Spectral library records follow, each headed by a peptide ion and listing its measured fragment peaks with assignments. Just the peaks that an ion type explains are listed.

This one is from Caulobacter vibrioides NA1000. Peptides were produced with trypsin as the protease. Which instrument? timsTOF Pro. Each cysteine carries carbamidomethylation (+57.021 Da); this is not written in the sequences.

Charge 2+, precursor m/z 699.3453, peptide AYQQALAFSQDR
207.1136 5 a2+
235.1049 8 b2+
257.1237 4 int(QQ)
290.1438 5 y2+
292.1287 3 int(YQ)
363.1661 21 b3+
418.2011 7 y3+
420.1871 8 int(YQQ)
473.2111 5 b4-H2O+
474.2030 5 b4-NH3+
488.2079 4 y4-NH3+
491.2233 23 b4+
505.2373 48 y4+
544.2502 4 b5-H2O+
545.2356 9 b5-NH3+
562.2619 39 b5+
573.2872 34 y10-H2O++
635.2763 4 y5-NH3+
652.3063 46 y5+
658.3222 9 b6-NH3+
675.3441 10 b6+
723.3414 100 y6+
746.3820 8 b7+
819.3963 4 y7-NH3+
836.4263 57 y7+
907.4638 74 y8+
1017.4998 8 y9-H2O+
1035.5240 46 y9+
1146.5696 3 y10-NH3+
1163.5834 15 y10+
Conf.: 99%

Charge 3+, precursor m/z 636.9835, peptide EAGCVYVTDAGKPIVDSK
234.1466 16 y2+
260.1058 8 int(CV)
400.1254 15 b4-H2O+
425.2373 22 int(PIVD)
479.2143 6 int(YVTD)
499.1981 18 b5-H2O+
515.2838 6 y10++
551.2801 9 y15+++
556.8016 16 y11-H2O++
565.8062 64 y11++
658.3746 74 y6+
662.2628 10 b6-H2O+
688.3580 7 y13-NH3++
696.8725 74 y13++
786.4692 7 y7+
826.4075 12 y15++
838.3948 6 b16++
843.4962 31 y8+
914.5364 22 y9+
1029.5422 6 y10+
1130.6030 52 y11+
1229.6688 100 y12+
1392.7520 6 y13+
1491.8055 94 y14+
1708.8517 55 y16+
Conf.: 99%

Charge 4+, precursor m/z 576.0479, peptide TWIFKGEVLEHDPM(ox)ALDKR
260.1379 42 a2+
276.1703 7 int(FK)
288.1347 39 b2+
303.2139 54 y2+
382.1355 5 int(EHD)
418.2445 20 y3+
462.2345 10 int(FKGE)
481.2576 7 b8++
495.2182 6 int(LEHD)
531.3278 19 y4+
544.2438 7 int(PM(ox)ALD)
549.7681 18 y9++
550.7900 9 y18++++
602.3589 19 y5+
614.2945 6 y10++
720.3688 9 y12++
734.0444 5 y18+++
782.4507 44 y7-CH4SO+
813.4014 15 y14++
846.4521 100 y7+
961.4788 8 y8+
1055.5144 11 b18-NH3++
1227.5763 13 y10+
1340.6698 16 y11+
1561.8088 27 y14-CH4SO+
1607.7803 11 y14-H2O+
1753.8929 95 y15+
1900.9662 24 y16+
1950.0560 9 y17-CH4SO+
2014.0488 50 y17+
Conf.: 99%

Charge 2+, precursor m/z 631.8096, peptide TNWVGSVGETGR
216.0978 3 b2+
316.1607 2 y3-NH3+
333.1907 5 y3+
384.1656 4 b3-H2O+
402.1782 14 b3+
422.2202 2 y9-H2O++
462.2277 3 y4+
483.2306 2 b4-H2O+
515.7552 6 y10-NH3++
519.2547 21 y5+
524.2735 3 y10++
618.3212 18 y6+
623.3003 3 parent-NH3++
688.3322 2 y7-NH3+
705.3566 16 y7+
745.3411 2 y8-NH3+
762.3755 100 y8+
861.4459 29 y9+
1047.5261 14 y10+
Conf.: 99%